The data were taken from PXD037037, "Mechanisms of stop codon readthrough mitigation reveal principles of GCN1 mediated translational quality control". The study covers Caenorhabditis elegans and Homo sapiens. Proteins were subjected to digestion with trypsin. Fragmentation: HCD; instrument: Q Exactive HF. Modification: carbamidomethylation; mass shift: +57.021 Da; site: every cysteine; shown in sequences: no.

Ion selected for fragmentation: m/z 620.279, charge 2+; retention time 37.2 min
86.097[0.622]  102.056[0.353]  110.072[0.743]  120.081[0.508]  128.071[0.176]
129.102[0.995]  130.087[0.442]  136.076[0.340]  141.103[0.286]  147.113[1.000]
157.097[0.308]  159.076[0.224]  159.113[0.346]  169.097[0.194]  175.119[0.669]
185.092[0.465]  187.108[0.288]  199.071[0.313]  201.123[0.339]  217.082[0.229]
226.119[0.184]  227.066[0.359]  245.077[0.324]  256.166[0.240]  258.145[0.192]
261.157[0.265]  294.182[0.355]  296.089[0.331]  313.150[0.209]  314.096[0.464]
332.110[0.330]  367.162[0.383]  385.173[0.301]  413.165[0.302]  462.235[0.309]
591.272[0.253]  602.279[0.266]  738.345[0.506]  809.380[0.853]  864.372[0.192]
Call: EDSVAFENSNK
Confidence in the match: 99%
Other possibilities: none close
Modified residues: none
Chemical formula: C51H78N14O22
Calculated mass: 1238.5415 Da
Share of listed intensity explained: 55%
Bond coverage: 8 of 10
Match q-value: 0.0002
From protein: p-GlycoProtein related (pgp-8, G5EG03)
Protein positions: 853-863
Protein's organism: Caenorhabditis elegans
Precursor neutral mass: 1238.543 Da
Labelled peaks: a(1) at 102.056, imm. F at 120.081, y(1)-H2O at 129.102, y(1)-NH3 at 130.087, y(1) at 147.113, internal-SV-CO at 159.113, internal-SV-H2O at 169.097, internal-SV at 187.108, a(2) at 217.082, b(2)-H2O at 227.066, b(2) at 245.077, internal-SVA at 258.145, y(2) at 261.157, b(3)-H2O at 314.096, b(3) at 332.110, b(4)-H2O at 413.165, y(4) at 462.235, y(5) at 591.272, y(6) at 738.345, y(7) at 809.380